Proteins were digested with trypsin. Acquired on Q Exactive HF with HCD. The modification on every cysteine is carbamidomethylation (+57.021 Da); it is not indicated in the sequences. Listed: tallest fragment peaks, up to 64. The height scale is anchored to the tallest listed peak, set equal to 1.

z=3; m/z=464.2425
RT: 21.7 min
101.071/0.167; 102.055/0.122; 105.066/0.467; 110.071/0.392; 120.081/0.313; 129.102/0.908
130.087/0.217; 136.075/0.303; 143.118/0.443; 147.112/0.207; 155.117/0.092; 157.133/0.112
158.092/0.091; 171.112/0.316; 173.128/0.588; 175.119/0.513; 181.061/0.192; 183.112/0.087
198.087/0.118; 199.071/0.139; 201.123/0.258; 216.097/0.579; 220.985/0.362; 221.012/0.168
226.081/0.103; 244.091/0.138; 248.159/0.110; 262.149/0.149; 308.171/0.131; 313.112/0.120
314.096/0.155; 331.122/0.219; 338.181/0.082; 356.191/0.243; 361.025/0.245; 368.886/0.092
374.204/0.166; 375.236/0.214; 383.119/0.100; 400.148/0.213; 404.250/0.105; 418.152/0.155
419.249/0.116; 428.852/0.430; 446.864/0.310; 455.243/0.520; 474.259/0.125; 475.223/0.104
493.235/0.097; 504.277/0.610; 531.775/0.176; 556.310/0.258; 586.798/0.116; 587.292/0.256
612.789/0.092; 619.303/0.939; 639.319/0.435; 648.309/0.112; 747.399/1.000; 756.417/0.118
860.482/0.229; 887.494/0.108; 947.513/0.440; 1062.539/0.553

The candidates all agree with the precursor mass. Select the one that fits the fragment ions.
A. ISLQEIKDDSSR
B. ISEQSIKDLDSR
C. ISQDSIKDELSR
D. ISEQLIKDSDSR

C, i.e. ISQDSIKDELSR.

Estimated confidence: very high
Annotation: 175.119 y1+; 262.149 y2+; 375.236 y3+; 504.277 y4+; 619.303 y5+; 747.399 y6+; 374.204 y6++; 860.482 y7+; 947.513 y8+; 474.259 y8++; 1062.539 y9+; 531.775 y9++; 639.319 y11++; 201.123 b2+; 158.092 y1-NH3+; 586.798 y10-H2O++; 587.292 y10-NH3++; 183.112 b2-H2O+; 173.128 a2+; 198.087 int. SQ-H2O; 216.097 int. SQ; 244.091 int. QD; 313.112 int. SQD-H2O; 331.122 int. SQD; 101.071 imm(Q); 102.055 imm(E)